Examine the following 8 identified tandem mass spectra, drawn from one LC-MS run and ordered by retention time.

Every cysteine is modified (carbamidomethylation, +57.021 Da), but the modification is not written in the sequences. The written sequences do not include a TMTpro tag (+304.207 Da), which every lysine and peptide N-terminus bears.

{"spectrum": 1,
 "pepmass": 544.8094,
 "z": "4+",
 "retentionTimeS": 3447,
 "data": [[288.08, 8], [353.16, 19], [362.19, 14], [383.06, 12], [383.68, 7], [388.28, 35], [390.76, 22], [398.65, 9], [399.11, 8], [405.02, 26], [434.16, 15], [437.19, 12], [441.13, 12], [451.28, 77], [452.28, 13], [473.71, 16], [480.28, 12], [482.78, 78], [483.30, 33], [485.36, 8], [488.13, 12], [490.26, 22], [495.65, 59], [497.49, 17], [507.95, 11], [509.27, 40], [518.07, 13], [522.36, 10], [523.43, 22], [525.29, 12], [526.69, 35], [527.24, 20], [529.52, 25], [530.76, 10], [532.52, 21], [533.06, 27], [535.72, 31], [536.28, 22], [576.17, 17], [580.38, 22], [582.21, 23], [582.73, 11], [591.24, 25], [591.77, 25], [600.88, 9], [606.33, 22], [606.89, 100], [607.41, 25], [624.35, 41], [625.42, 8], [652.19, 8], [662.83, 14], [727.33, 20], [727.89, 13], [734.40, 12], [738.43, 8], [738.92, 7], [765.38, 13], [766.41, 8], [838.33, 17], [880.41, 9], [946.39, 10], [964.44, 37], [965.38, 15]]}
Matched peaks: 434.16 (y7++), 964.44 (y8), 482.78 (y8++), 727.33 (y10++), 523.43 (b2), 624.35 (b3), 606.89 (b6++), 734.40 (b9++), 606.33 (b3-H2O), 625.42 (b3 13C), 965.38 (y8 13C)
Peptide call: AFTVGKPGTYAHYR, probability 0.98
Intensity explained: 27% | Bond coverage: 6 of 13 | Protein match: Alpha-1,2-mannosidase (KY5_6162c, A0A291QH95) | Position in protein: 1245-1258 | Species: Streptomyces formicae

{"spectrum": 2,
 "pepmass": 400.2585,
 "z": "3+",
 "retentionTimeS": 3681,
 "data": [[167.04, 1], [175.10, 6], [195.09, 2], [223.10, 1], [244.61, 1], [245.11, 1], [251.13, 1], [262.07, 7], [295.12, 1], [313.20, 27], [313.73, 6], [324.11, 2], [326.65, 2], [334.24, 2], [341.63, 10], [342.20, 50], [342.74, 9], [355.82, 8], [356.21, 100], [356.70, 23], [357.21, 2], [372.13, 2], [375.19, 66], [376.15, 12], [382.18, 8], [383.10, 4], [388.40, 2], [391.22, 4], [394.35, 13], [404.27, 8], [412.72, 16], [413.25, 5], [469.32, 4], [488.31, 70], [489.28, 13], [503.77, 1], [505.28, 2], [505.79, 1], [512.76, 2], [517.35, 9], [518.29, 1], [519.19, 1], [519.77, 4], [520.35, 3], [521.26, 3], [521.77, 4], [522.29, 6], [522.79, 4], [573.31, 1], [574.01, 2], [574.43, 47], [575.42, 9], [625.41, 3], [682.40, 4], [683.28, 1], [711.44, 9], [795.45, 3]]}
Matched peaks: 175.10 (y1), 262.07 (y2), 375.19 (y3), 488.31 (y4), 625.41 (y5), 313.20 (y5++), 682.40 (y6), 342.20 (y6++), 795.45 (y7), 404.27 (b1), 517.35 (b2), 574.43 (b3), 711.44 (b4), 356.21 (b4++), 412.72 (b5++), 469.32 (b6++), 512.76 (b7++), 394.35 (parent-H2O+++), 376.15 (y3 13C), 489.28 (y4 13C), 518.29 (b2 13C), 575.42 (b3 13C), 683.28 (y6 13C)
Peptide call: VLGHIISR, probability 0.99
Intensity explained: 79% | Bond coverage: 7 of 7

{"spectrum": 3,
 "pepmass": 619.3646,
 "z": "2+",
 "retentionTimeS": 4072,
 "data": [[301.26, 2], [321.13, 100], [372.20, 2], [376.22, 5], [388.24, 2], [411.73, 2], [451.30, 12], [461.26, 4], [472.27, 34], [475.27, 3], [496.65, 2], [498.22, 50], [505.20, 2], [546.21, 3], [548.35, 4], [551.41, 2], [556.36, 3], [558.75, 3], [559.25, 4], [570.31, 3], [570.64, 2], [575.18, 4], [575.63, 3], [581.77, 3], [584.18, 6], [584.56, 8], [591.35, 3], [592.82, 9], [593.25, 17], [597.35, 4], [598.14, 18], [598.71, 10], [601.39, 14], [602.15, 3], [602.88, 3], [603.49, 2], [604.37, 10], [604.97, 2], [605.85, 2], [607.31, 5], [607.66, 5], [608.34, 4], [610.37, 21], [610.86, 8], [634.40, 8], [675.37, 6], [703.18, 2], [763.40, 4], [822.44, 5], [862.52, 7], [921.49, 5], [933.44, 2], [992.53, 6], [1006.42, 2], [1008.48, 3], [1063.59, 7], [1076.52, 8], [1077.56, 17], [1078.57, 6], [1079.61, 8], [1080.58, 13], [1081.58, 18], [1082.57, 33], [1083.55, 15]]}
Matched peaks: 634.40 (y6), 763.40 (y7), 862.52 (y8), 376.22 (b1), 475.27 (b2), 604.37 (b3), 675.37 (b4), 822.44 (b5), 921.49 (b6), 992.53 (b7), 1063.59 (b8), 610.37 (parent-H2O++)
Peptide call: AVEAFVAAR, probability 0.90
Intensity explained: 15% | Bond coverage: 8 of 8 | Protein match: 2-amino-3-ketobutyrate coenzyme A ligase (kbl, A0A291QKF1) | Position in protein: 386-394 | Species: Streptomyces formicae

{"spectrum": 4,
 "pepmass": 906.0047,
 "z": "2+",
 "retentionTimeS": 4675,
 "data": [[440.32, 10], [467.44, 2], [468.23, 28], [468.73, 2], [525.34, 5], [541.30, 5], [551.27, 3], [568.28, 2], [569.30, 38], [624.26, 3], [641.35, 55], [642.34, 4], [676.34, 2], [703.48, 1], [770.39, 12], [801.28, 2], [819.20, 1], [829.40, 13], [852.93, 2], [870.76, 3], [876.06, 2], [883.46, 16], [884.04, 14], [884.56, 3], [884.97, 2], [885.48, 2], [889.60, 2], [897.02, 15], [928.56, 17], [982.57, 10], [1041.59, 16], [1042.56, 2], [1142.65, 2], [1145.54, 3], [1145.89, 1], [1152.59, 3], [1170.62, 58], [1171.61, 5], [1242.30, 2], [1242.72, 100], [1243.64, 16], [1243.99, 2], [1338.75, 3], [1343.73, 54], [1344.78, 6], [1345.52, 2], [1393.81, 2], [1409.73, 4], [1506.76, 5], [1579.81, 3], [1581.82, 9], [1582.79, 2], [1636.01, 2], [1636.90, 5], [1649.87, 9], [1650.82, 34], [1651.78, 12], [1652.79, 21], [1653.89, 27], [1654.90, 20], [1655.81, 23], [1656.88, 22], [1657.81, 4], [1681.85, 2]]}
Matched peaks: 641.35 (y7), 770.39 (y8), 883.46 (y9), 982.57 (y10), 1145.54 (y11), 1242.72 (y12), 1343.73 (y13), 468.23 (b1), 569.30 (b2), 829.40 (b4), 928.56 (b5), 1041.59 (b6), 1170.62 (b7), 1338.75 (b9), 1409.73 (b10), 1579.81 (b12), 1636.90 (b13), 624.26 (y7-NH3), 551.27 (b2-H2O), 1152.59 (b7-H2O), 440.32 (a1), 541.30 (a2), 801.28 (a4), 897.02 (parent-H2O++), 642.34 (y7 13C), 1042.56 (b6 13C), 1171.61 (b7 13C), 1243.64 (y12 13C), 1344.78 (y13 13C)
Peptide call: YTPYVIEPAAGLGR, probability 0.99
Intensity explained: 67% | Bond coverage: 11 of 13 | Protein match: Glycine--tRNA ligase (glyQS, A0A291Q815) | Position in protein: 315-328 | Species: Streptomyces formicae

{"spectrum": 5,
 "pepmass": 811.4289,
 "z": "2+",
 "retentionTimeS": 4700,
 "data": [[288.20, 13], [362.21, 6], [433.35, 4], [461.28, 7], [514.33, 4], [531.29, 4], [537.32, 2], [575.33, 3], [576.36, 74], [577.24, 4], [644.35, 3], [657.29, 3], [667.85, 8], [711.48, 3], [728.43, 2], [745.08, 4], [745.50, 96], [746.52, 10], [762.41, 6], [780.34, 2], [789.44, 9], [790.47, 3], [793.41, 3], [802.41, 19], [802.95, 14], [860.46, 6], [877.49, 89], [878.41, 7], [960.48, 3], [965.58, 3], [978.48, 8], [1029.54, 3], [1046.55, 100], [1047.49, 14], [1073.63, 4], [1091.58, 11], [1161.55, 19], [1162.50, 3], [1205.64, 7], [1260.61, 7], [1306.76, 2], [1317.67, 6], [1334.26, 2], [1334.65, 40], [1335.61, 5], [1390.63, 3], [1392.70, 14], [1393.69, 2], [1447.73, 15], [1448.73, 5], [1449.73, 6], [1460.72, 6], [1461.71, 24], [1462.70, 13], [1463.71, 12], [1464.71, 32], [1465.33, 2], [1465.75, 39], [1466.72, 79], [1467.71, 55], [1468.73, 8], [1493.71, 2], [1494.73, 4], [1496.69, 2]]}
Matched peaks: 288.20 (y2), 531.29 (y4), 644.35 (y5), 745.50 (y6), 860.46 (y7), 1046.55 (y8), 1161.55 (y9), 1260.61 (y10), 362.21 (b1), 461.28 (b2), 576.36 (b3), 762.41 (b4), 877.49 (b5), 978.48 (b6), 1091.58 (b7), 1205.64 (b8), 1334.65 (b9), 1447.73 (b10), 514.33 (y4-NH3), 728.43 (y6-NH3), 1029.54 (y8-NH3), 960.48 (b6-H2O), 1073.63 (b7-H2O), 1317.67 (b9-NH3), 433.35 (a2), 1306.76 (a9), 802.41 (parent-H2O++), 577.24 (b3 13C), 746.52 (y6 13C), 878.41 (b5 13C), 1047.49 (y8 13C), 1162.50 (y9 13C), 1335.61 (b9 13C), 1448.73 (b10 13C)
Peptide call: GVDWDTLNEIR, probability 0.99
Intensity explained: 63% | Bond coverage: 10 of 10 | Protein match: Transcriptional regulator, PadR family (KY5_1097c, A0A291Q3Q1) | Position in protein: 73-83 | Species: Streptomyces formicae

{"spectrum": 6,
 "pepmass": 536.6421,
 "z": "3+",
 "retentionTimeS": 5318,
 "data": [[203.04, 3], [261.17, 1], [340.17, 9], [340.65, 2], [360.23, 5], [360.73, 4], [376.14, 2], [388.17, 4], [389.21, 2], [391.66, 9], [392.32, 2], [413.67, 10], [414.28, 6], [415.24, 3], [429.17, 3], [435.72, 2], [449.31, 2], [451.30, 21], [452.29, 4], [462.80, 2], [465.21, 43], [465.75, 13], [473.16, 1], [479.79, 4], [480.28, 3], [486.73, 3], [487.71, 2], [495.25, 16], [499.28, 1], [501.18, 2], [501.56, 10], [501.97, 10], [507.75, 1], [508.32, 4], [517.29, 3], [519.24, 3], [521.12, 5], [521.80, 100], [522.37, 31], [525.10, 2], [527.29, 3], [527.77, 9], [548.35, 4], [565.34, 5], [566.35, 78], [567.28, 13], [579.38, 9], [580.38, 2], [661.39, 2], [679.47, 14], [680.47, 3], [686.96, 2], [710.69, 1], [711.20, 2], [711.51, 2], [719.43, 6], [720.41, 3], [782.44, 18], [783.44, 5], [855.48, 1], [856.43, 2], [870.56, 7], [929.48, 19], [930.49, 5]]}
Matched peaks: 451.30 (y1), 566.35 (y2), 679.47 (y3), 340.17 (y3++), 413.67 (y4++), 449.31 (y5++), 782.44 (b4), 391.66 (b4++), 929.48 (b5), 465.21 (b5++), 521.80 (b6++), 548.35 (y2-H2O), 661.39 (y3-H2O), 579.38 (b7++ or y7-H2O++), 452.29 (y1 13C), 567.28 (y2 13C), 680.47 (y3 13C), 783.44 (b4 13C), 930.49 (b5 13C)
Peptide call: QFMAFIDK, probability 0.99
Intensity explained: 65% | Bond coverage: 5 of 7 | Protein match: Lipoprotein, putative (KY5_1926, A0A291Q681) | Position in protein: 78-85 | Species: Streptomyces formicae

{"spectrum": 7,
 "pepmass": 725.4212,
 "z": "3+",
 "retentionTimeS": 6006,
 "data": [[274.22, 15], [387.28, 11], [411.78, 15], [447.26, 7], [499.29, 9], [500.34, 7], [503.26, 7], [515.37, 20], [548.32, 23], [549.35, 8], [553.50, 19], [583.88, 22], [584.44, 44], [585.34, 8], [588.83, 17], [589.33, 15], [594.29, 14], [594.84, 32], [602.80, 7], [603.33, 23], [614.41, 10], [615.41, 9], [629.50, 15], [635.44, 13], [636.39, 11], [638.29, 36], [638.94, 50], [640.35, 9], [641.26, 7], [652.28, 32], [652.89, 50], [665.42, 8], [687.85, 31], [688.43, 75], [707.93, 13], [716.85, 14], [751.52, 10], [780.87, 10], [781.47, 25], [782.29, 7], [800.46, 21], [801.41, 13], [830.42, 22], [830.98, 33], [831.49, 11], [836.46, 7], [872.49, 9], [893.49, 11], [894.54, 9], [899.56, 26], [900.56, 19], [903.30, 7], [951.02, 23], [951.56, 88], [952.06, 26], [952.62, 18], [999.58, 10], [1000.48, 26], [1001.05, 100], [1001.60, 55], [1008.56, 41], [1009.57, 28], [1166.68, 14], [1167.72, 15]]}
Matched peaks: 274.22 (y2), 387.28 (y3), 515.37 (y4), 614.41 (y5), 800.46 (y7), 899.56 (y8), 1166.68 (y11), 583.88 (y11++), 751.52 (b4), 893.49 (b6), 1008.56 (b7), 588.83 (b9++), 687.85 (b11++), 780.87 (b13++), 830.42 (b14++), 951.02 (b16++), 1001.05 (b17++), 629.50 (b10-H2O++), 638.29 (b3 or b10++), 801.41 (y7 13C), 1009.57 (b7 13C)
Peptide call: LGYLAADPAVVDAVQLVR, probability 0.90
Intensity explained: 36% | Bond coverage: 11 of 17 | Protein match: Histidinol-phosphate aminotransferase (hisC, A0A291Q5Q3) | Position in protein: 245-262 | Species: Streptomyces formicae

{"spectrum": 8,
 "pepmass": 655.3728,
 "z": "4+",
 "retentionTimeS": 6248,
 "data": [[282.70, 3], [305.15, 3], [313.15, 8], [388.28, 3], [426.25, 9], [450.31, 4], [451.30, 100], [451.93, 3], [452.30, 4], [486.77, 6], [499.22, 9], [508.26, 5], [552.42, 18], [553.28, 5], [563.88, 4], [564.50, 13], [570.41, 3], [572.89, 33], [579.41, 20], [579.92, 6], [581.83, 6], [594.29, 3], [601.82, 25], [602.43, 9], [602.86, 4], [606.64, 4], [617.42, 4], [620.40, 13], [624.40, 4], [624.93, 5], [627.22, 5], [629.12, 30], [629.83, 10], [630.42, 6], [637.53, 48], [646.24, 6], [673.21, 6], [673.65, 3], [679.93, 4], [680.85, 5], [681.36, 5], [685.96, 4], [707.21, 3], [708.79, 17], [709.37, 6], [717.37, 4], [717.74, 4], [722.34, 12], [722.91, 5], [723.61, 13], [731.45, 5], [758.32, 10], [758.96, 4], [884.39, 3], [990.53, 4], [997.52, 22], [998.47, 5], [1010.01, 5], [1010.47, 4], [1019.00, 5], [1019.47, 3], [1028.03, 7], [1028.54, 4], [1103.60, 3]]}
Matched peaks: 451.30 (y1), 564.50 (y2), 579.41 (y7++), 629.83 (y8++), 708.79 (y10++), 990.53 (b6), 1103.60 (b7), 552.42 (b7++), 601.82 (b8++), 637.53 (b9++), 731.45 (b11++), 722.34 (b11-H2O++), 758.32 (b4-H2O or y11++)
Peptide call: LWDGTLLVASTPGFYEIK, probability 0.90
Intensity explained: 46% | Bond coverage: 8 of 17 | Protein match: Uncharacterized protein (KY5_2764c, A0A291Q836) | Position in protein: 188-205 | Species: Streptomyces formicae

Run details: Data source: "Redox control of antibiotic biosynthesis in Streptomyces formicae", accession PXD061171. The sample material stems from Streptomyces formicae. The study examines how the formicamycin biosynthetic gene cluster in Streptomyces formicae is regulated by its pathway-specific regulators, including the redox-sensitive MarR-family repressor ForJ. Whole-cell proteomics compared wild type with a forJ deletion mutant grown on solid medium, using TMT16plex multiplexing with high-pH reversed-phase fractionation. Experimental condition: material: whole-cell biomass; medium: SFM agar; time: 5 days growth. The digesting enzyme was trypsin. Acquired on Orbitrap Eclipse with CID. Fragment masses are of low resolution, good to about 0.5 m/z.